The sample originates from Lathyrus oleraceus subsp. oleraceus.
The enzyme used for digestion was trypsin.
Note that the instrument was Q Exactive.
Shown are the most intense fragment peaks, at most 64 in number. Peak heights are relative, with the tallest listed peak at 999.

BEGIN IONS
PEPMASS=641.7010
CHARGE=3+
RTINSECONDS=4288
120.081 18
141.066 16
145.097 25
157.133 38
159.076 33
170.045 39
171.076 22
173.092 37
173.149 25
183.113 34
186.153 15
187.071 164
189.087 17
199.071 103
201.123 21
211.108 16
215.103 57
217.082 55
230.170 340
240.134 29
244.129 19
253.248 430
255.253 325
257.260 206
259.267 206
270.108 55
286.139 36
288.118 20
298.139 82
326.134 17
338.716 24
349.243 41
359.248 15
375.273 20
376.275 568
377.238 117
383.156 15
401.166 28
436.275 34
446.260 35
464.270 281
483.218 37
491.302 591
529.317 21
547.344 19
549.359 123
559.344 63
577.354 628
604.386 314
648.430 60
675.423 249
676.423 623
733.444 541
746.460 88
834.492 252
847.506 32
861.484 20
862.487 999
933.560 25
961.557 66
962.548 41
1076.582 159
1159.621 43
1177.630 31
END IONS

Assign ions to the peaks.
376.275 -> y1 +K(tmt), 491.302 -> y2 +D, 604.386 -> y3 +I, 675.423 -> y4 +A, 746.460 -> y5 +A, 847.506 -> y6 +T, 377.238 -> b1 +(tmt)-F, 464.270 -> b2 +S, 577.354 -> b3 +L, 676.423 -> b4 +V, 733.444 -> b5 +G, 862.487 -> b6 +E, 961.557 -> b7 +V, 1076.582 -> b8 +D, 1177.630 -> b9 +T, 359.248 -> y1-NH3, 446.260 -> b2-H2O, 559.344 -> b3-H2O, 1159.621 -> b9-H2O, 349.243 -> a1, 436.275 -> a2, 549.359 -> a3, 648.430 -> a4, 834.492 -> a6, 933.560 -> a7, 145.097 -> internal TA-CO, 159.076 -> internal GE-CO, 173.092 -> internal TA, 183.113 -> internal SL-H2O, 187.071 -> internal GE, 189.087 -> internal DT-CO, 199.071 -> internal DT-H2O, 201.123 -> internal SL, 215.103 -> internal VD, 217.082 -> internal DT, 244.129 -> internal TAA, 270.108 -> internal DTA-H2O, 286.139 -> internal VGE, 288.118 -> internal DTA, 401.166 -> internal GEVD, 120.081 -> immonium F, 230.170 -> tag ion

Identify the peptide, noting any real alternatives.
(tmt)-FSLVGEVDTAAIDK(tmt) [0.99]

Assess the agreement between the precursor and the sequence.
theoretical_mz=641.6995; error=+2.4 ppm.

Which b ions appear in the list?
b1, b2, b3, b4, b5, b6, b7, b8 and b9.